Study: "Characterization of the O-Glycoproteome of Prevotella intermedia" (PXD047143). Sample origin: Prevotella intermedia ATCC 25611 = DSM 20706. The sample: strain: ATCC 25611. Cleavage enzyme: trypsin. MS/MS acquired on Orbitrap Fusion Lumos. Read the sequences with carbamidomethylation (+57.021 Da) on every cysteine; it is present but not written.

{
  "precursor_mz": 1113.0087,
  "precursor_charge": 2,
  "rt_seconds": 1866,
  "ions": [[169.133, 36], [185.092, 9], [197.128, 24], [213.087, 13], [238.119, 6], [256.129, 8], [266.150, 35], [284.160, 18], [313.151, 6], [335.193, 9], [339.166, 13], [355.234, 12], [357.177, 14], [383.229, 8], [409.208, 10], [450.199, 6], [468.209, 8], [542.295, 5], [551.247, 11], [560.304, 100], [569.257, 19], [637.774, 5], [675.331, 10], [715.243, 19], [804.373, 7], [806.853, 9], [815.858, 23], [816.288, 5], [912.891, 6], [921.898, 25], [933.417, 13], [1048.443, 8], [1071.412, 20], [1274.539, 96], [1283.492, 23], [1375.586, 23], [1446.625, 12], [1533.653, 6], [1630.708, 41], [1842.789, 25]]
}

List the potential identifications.
1. VSPVPDPSATPEDEEDPQSTK 0.98

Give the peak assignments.
169.133 is internal-PV-28, 185.092 is internal-SP, 197.128 is internal-PV, 213.087 is internal-PD, 238.119 is internal-PSA-18, 256.129 is internal-PSA, 266.150 is b3-18, 284.160 is b3, 313.151 is internal-PQS, 335.193 is y3, 355.234 is a4, 357.177 is internal-PSAT, 383.229 is b4, 409.208 is internal-PVPD, 468.209 is internal-PDPSA, 542.295 is y5-18, 560.304 is y5, 569.257 is internal-PDPSAT, 637.774 is y11^2, 675.331 is y6, 715.243 is internal-PEDEED, 804.373 is y7, 806.853 is y15-18^2, 815.858 is y15^2, 912.891 is y17-18^2, 921.898 is y17^2, 933.417 is y8, 1048.443 is y9, 1274.539 is y11, 1375.586 is y12, 1446.625 is y13, 1533.653 is y14, 1630.708 is y15, 1842.789 is y17

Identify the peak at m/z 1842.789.
m/z 1842.789 = y17; the last 17 residues (PDPSATPEDEEDPQSTK), charge 1+.